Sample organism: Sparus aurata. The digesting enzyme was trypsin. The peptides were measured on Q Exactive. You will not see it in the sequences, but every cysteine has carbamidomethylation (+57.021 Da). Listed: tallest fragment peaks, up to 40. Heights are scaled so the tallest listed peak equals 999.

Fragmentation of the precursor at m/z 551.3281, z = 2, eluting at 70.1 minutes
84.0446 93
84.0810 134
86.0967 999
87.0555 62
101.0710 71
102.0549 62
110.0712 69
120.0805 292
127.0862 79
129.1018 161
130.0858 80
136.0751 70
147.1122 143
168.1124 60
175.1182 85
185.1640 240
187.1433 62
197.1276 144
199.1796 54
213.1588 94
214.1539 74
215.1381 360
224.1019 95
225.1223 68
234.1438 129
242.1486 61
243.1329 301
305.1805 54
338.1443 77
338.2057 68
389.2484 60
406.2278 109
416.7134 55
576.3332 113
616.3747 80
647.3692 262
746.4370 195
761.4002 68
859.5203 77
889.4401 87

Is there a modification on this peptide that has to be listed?
Nope.

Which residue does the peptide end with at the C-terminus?
K = lysine.

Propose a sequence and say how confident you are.
ELIVAAVTASK
Confidence in the match: 99%
Other contenders: none

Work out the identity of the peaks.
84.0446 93 imm. E-18
84.0810 134 imm. K-17
86.0967 999 imm. L/I
87.0555 62 none
101.0710 71 none
102.0549 62 a_1
110.0712 69 none
120.0805 292 none
127.0862 79 none
129.1018 161 y_1-18
130.0858 80 y_1-17
136.0751 70 none
147.1122 143 y_1
168.1124 60 none
175.1182 85 none
185.1640 240 IV-28 internal
187.1433 62 none
197.1276 144 none
199.1796 54 none
213.1588 94 IV internal
214.1539 74 none
215.1381 360 a_2
224.1019 95 none
225.1223 68 b_2-18
234.1438 129 y_2
242.1486 61 VAA internal
243.1329 301 b_2
305.1805 54 y_3
338.1443 77 none
338.2057 68 b_3-18
389.2484 60 none
406.2278 109 y_4
416.7134 55 none
576.3332 113 y_6
616.3747 80 none
647.3692 262 y_7
746.4370 195 y_8
761.4002 68 none
859.5203 77 y_9
889.4401 87 none

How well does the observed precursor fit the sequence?
Expected m/z 551.3293; deviation -2.2 ppm.

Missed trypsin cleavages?
No.